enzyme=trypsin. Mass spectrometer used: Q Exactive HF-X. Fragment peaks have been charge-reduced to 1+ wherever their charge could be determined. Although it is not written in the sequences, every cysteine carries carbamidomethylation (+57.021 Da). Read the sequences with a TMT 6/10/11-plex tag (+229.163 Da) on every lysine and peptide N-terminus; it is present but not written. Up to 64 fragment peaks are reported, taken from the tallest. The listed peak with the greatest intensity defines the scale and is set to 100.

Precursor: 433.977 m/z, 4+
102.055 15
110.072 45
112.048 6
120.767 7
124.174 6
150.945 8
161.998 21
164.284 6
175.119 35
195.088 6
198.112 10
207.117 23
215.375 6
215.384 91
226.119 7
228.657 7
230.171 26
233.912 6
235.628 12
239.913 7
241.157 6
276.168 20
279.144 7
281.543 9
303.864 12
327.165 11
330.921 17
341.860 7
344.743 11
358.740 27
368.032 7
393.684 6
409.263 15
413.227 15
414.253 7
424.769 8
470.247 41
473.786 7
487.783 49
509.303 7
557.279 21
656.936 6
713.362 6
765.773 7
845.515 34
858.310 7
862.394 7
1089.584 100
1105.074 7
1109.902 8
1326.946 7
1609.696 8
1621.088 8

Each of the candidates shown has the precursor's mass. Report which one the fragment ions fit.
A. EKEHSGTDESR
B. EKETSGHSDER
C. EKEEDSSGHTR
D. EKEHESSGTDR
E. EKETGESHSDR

Candidate C, EKEEDSSGHTR. Matched b and y ions per candidate: 3 for A, 4 for B, 12 for C, 3 for D and 4 for E.

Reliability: 99%
Explained peaks: 102.055 = immonium E, 110.072 = immonium H, 175.119 = y1, 195.088 = GH internal, 198.112 = y3-H2O(2+), 207.117 = y3(2+), 230.171 = tag ion, 235.628 = y4(2+), 276.168 = y2, 279.144 = y5(2+), 358.740 = b2(2+), 413.227 = y3, 414.253 = b3-H2O(2+), 470.247 = y4, 487.783 = b4(2+), 557.279 = y5, 845.515 = b3, 1089.584 = b5